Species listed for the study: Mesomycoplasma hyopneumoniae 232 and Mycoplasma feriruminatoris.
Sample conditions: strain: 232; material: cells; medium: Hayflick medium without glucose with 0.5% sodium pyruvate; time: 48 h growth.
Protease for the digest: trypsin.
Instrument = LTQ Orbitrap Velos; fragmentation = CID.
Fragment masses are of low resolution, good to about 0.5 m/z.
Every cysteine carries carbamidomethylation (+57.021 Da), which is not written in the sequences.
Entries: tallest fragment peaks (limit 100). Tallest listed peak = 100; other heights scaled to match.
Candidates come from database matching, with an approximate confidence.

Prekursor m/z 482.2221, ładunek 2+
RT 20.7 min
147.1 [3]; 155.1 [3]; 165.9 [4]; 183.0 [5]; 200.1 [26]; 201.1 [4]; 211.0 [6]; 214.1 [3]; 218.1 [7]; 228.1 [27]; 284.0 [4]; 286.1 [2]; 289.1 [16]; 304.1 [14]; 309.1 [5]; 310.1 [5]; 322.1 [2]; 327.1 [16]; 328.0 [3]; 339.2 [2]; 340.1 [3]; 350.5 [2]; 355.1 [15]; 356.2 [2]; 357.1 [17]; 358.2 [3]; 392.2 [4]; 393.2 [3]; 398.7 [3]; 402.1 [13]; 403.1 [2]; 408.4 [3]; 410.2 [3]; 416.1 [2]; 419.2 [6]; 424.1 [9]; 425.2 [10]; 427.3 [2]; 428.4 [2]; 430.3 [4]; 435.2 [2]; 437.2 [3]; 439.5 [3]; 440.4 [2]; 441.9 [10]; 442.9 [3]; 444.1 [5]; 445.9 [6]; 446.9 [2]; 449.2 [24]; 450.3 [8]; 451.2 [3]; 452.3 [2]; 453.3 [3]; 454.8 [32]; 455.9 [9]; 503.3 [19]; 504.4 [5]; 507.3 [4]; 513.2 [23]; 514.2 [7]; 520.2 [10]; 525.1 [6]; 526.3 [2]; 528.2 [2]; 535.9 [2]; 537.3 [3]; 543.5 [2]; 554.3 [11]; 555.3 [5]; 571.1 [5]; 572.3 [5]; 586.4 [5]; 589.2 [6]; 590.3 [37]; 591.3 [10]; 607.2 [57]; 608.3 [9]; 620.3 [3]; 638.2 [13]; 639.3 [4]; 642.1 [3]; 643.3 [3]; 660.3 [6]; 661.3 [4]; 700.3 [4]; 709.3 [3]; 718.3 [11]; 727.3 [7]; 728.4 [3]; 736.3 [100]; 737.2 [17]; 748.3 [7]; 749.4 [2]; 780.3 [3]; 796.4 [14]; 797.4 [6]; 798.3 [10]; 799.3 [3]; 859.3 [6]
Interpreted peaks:
304.1  y2 +ER
419.2  y3 +D
520.2  y4 +T
607.2  y5 +S
736.3  y6 +E
425.2  y7^2 +L
228.1  b2 +NL
357.1  b3 +E
444.1  b4 +S
660.3  b6 +TD
286.1  y2-18
402.1  y3-17
589.2  y5-18
718.3  y6-18
211.0  b2-17
339.2  b3-18
340.1  b3-17
528.2  b5-17
200.1  a2
358.2  b3 13C
403.1  y3-17 13C
608.3  y5 13C
737.2  y6 13C
Top candidate: NLESTDER (confident)
Modifications: none
Intensity explained: 41%
Bonds covered: 6 of 7
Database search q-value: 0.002
Source protein: 5'-nucleotidase (ushA, Q5ZZQ6)
Taxon: Mesomycoplasma hyopneumoniae
Observed mass: 962.430 Da
Order not shown by the fragments: E7-R8